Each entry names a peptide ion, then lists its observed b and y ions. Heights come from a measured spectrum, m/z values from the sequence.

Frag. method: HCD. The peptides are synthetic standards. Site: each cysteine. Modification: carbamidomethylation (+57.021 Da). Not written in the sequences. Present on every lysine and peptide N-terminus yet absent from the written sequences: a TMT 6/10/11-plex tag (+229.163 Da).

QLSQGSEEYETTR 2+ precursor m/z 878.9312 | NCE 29
<pre>
175.1190 ... 65 "y1"
276.1666 ... 15 "y2"
358.2288 ... 11 "b1"
377.2143 ... 69 "y3"
558.3448 ... 91 "b3"
669.3203 ... 65 "y5"
686.4034 ... 100 "b4"
743.4249 ... 23 "b5"
798.3629 ... 54 "y6"
830.4570 ... 39 "b6"
959.4995 ... 55 "b7"
1014.4374 ... 18 "y8"
1071.4589 ... 95 "y9"
1088.5421 ... 98 "b8"
1199.5175 ... 55 "y10"
1251.6055 ... 28 "b9"
1380.6481 ... 53 "b10"
1582.7434 ... 18 "b12"
</pre>

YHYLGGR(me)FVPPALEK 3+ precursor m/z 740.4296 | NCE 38
<pre>
265.6499 ... 2 "b2^2"
347.1815 ... 9 "b3^2"
376.2757 ... 56 "y1"
393.2336 ... 57 "b1"
393.7498 ... 24 "y5^2"
432.2343 ... 3 "b5^2"
442.2762 ... 100 "y6^2"
460.7450 ... 4 "b6^2"
505.3183 ... 29 "y2"
530.2924 ... 56 "b2"
545.8034 ... 22 "b7^2"
618.4024 ... 22 "y3"
619.3376 ... 19 "b8^2"
668.8718 ... 19 "b9^2"
689.4395 ... 18 "y4"
693.3558 ... 24 "b3"
707.4244 ... 11 "y11^2"
717.3982 ... 10 "b10^2"
763.9664 ... 15 "y12^2"
786.4922 ... 45 "y5"
801.4431 ... 10 "b12^2"
806.4398 ... 13 "b4"
845.4981 ... 21 "y13^2"
857.9852 ... 4 "b13^2"
863.4613 ... 7 "b5"
883.5450 ... 94 "y6"
914.0276 ... 29 "y14^2"
920.4828 ... 11 "b6"
922.5065 ... 10 "b14^2"
982.6135 ... 7 "y7"
1129.6819 ... 4 "y8"
1336.7363 ... 9 "b9"
</pre>

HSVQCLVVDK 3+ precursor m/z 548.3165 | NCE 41
<pre>
184.1182 ... 3 "b1^2"
227.6342 ... 9 "b2^2"
277.1684 ... 18 "b3^2"
341.1977 ... 64 "b4^2"
367.2291 ... 50 "b1"
376.2757 ... 100 "y1"
421.2130 ... 24 "b5^2"
454.2611 ... 66 "b2"
491.3027 ... 78 "y2"
553.3296 ... 86 "b3"
590.3711 ... 94 "y3"
681.3881 ... 74 "b4"
689.4395 ... 35 "y4"
802.5236 ... 7 "y5"
841.4188 ... 20 "b5"
954.5029 ... 6 "b6"
</pre>

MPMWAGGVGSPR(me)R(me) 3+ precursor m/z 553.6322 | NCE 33
<pre>
180.1293 ... 4 "y2^2"
189.1346 ... 78 "y1"
228.6557 ... 9 "y3^2"
272.1717 ... 5 "y4^2"
300.6824 ... 12 "y5^2"
350.2166 ... 5 "y6^2"
361.2107 ... 92 "b1"
378.7274 ... 8 "y7^2"
407.2381 ... 15 "y8^2"
442.7567 ... 9 "y9^2"
456.3041 ... 9 "y3"
535.7963 ... 15 "y10^2"
589.3040 ... 96 "b3"
600.3576 ... 26 "y5"
649.8430 ... 100 "y12^2"
735.8810 ... 10 "b12^2"
775.3832 ... 29 "b4"
813.4689 ... 12 "y8"
846.4203 ... 11 "b5"
884.5061 ... 7 "y9"
903.4418 ... 6 "b6"
960.4633 ... 30 "b7"
</pre>

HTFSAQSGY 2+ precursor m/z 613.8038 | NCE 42
<pre>
182.0812 ... 87 "y1"
239.1026 ... 37 "y2"
351.6923 ... 30 "b4^2"
367.2291 ... 93 "b1"
468.2768 ... 85 "b2"
615.3452 ... 50 "b3"
702.3773 ... 100 "b4"
773.4144 ... 41 "b5"
901.4730 ... 14 "b6"
</pre>

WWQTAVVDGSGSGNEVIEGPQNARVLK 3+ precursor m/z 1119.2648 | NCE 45
<pre>
376.2757 ... 42 "y1"
416.2495 ... 100 "b1"
489.3598 ... 24 "y2"
577.8640 ... 2 "y8^2"
588.4282 ... 19 "y3"
602.3289 ... 43 "b2"
606.3747 ... 11 "y9^2"
730.3874 ... 47 "b3"
744.5293 ... 3 "y4"
815.5665 ... 5 "y5"
831.4351 ... 43 "b4"
902.4722 ... 56 "b5"
929.6094 ... 4 "y6"
1001.5406 ... 28 "b6"
1100.6090 ... 8 "b7"
1154.7207 ... 8 "y8"
1211.7422 ... 30 "y9"
1215.6360 ... 8 "b8"
1272.6575 ... 2 "b9"
1340.7848 ... 11 "y10"
1453.8688 ... 8 "y11"
1552.9373 ... 2 "y12"
</pre>